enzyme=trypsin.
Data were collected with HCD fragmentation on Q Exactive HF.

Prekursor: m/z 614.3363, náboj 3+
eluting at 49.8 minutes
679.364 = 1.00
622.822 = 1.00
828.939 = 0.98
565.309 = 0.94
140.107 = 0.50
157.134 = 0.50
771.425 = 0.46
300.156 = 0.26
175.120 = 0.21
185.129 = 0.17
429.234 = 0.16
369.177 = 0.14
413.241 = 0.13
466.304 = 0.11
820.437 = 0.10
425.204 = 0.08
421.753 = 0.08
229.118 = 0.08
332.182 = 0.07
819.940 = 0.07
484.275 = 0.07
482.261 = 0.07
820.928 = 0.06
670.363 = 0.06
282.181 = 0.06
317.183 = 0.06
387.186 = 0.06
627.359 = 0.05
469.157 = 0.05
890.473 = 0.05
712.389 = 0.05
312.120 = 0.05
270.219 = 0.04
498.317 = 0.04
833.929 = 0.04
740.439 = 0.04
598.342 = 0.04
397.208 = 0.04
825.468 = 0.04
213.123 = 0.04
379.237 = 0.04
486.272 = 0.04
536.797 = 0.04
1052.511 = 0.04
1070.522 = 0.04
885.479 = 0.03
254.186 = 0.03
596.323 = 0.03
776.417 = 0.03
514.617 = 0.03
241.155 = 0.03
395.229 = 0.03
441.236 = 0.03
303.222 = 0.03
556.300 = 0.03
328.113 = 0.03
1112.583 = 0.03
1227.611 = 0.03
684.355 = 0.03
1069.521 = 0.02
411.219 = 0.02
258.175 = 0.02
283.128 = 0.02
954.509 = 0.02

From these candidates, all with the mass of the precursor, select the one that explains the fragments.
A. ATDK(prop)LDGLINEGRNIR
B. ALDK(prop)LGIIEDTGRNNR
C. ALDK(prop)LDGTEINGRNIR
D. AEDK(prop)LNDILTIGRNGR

C
b and y ion matches: 4 for A, 10 for B, 15 for C and 4 for D.

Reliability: 0.90
Peaks accounted for: 175.120 y1, 421.753 y7++, 486.272 y8++, 536.797 y9++, 565.309 y10++, 622.822 y11++, 679.364 y12++, 771.425 y13++, 514.617 y13+++, 828.939 y14++, 885.479 y15++, 185.129 b2, 300.156 b3, 484.275 b4, 712.389 b6, 1112.583 b10, 598.342 y5-NH3, 825.468 y7-NH3, 413.241 y7-NH3++, 954.509 y8-NH3, 556.300 y10-H2O++, 1227.611 y11-NH3, 670.363 y12-H2O++, 819.940 y14-H2O++, 157.134 a2, 229.118 int. LD, 387.186 int. LDGT, 820.437 y14-H2O++ isotope